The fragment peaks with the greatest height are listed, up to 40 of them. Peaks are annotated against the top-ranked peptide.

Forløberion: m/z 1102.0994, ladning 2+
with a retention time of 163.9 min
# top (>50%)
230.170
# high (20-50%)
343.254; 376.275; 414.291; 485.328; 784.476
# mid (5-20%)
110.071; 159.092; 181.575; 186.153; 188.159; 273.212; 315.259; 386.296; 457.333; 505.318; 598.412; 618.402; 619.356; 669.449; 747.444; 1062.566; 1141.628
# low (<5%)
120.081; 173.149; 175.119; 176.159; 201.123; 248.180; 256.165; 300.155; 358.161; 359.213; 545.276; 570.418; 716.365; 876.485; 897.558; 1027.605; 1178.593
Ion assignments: 376.275 is y1, 505.318 is y2, 618.402 is y3, 747.444 is y4, 876.485 is y5, 1062.566 is y6, 343.254 is b1, 414.291 is b2, 485.328 is b3, 598.412 is b4, 669.449 is b5, 784.476 is b6, 897.558 is b7, 1141.628 is b9, 315.259 is a1, 386.296 is a2, 457.333 is a3, 570.418 is a4, 256.165 is int(AAL), 300.155 is int(LAD), 358.161 is int(DLE), 159.092 is imm W, 230.170 is intact tag
Peptide: (tmt)-LAALADLEDWEELEK(tmt)
Estimated confidence: 99%
Chemical formula: C94[13C]8H161N19[15N]2O32; Precursor mass error: +0.8 ppm; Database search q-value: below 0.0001; Protein match: Vacuolar protein sorting-associated protein 16 homolog (Vps16, Q920Q4); Position in protein: 731-745; Protein's organism: Mus musculus; Observed mass: 2202.184 Da

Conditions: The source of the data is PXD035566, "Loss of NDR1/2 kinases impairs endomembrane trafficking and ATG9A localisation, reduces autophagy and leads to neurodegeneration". Sample species: Mus musculus. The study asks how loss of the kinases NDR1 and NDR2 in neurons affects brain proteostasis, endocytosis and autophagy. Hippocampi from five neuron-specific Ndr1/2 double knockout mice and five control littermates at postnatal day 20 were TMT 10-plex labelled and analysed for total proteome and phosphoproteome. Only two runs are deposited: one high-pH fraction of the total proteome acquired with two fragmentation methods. Recorded for this sample: strain: C57BL/6J background; material: hippocampus; time: postnatal day 20; extract: total proteome (phospho-enrichment flow-through), high-pH reversed-phase fraction; tmt mix: 5 control and 5 Ndr1/2 double knockout hippocampi; fraction: high-pH fraction 4. Digestion of the proteins employed trypsin. The spectra come from Orbitrap Eclipse, and fragmentation was by HCD.